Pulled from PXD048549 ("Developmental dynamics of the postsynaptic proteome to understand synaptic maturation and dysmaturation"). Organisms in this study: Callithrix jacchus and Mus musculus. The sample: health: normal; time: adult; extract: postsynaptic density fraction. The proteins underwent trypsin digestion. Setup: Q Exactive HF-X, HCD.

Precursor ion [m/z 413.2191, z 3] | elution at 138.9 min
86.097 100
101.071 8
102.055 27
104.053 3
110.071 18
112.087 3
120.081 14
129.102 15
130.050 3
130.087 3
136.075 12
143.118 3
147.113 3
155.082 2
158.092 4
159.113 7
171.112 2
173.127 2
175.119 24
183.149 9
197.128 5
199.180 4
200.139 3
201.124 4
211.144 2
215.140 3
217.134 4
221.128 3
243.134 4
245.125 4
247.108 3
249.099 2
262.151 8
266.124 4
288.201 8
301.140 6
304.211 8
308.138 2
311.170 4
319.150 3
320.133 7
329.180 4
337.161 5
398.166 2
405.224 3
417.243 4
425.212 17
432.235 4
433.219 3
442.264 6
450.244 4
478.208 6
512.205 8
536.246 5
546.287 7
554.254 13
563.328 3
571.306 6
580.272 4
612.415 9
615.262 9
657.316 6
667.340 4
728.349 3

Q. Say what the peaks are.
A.
L/I immonium 86.097
E immonium 102.055
y1 175.119
y3 425.212
y4 554.254
Y immonium 136.075
y2 262.151
b5 571.306
b4 442.264
y4-18 536.246
y1-17 158.092
y5 667.340
b3 329.180
y2-17 245.125
b3-18 311.170
internal EI 243.134
b2 200.139
internal EI-28 215.140
R-17 immonium 112.087

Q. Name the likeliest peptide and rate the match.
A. KAEIELEYSR (confidence 0.99)